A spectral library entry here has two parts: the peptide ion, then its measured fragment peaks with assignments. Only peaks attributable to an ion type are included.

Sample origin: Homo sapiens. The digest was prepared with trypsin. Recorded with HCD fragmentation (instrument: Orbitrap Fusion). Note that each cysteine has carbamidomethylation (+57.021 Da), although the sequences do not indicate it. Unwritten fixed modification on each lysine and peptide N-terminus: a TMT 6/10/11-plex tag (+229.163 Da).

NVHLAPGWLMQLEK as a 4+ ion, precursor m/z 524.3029
peak_mz 101.07; intensity 10; ann imm(Q)
peak_mz 104.05; intensity 27; ann imm(M)
peak_mz 155.08; intensity 4; ann int(PG)
peak_mz 159.09; intensity 17; ann imm(W)
peak_mz 230.17; intensity 10; ann cleaved tag
peak_mz 244.16; intensity 8; ann y2-H2O²⁺
peak_mz 260.11; intensity 10; ann int(MQ)
peak_mz 290.67; intensity 12; ann b3²⁺
peak_mz 341.16; intensity 25; ann int(PGW)
peak_mz 344.21; intensity 3; ann b1
peak_mz 347.22; intensity 11; ann b4²⁺
peak_mz 364.73; intensity 13; ann y4-H2O²⁺
peak_mz 376.28; intensity 54; ann y1
peak_mz 382.73; intensity 28; ann b5²⁺
peak_mz 426.25; intensity 7; ann b2-NH3
peak_mz 443.28; intensity 9; ann b2
peak_mz 454.25; intensity 12; ann int(PGWL)
peak_mz 459.77; intensity 47; ann b7²⁺
peak_mz 487.31; intensity 11; ann y2-H2O
peak_mz 505.32; intensity 94; ann y2
peak_mz 552.81; intensity 57; ann b8²⁺
peak_mz 580.34; intensity 18; ann b3
peak_mz 609.35; intensity 68; ann b9²⁺
peak_mz 618.40; intensity 78; ann y3
peak_mz 674.87; intensity 8; ann b10²⁺
peak_mz 693.43; intensity 26; ann b4
peak_mz 713.35; intensity 3; ann int(PGWLMQ)
peak_mz 728.45; intensity 6; ann y4-H2O
peak_mz 729.44; intensity 26; ann y4-NH3
peak_mz 736.47; intensity 2; ann a5
peak_mz 738.90; intensity 4; ann b11²⁺
peak_mz 746.46; intensity 30; ann y4
peak_mz 764.46; intensity 100; ann b5
peak_mz 877.50; intensity 8; ann y5
peak_mz 918.54; intensity 6; ann b7
peak_mz 1104.61; intensity 3; ann b8
Est. probability: 0.99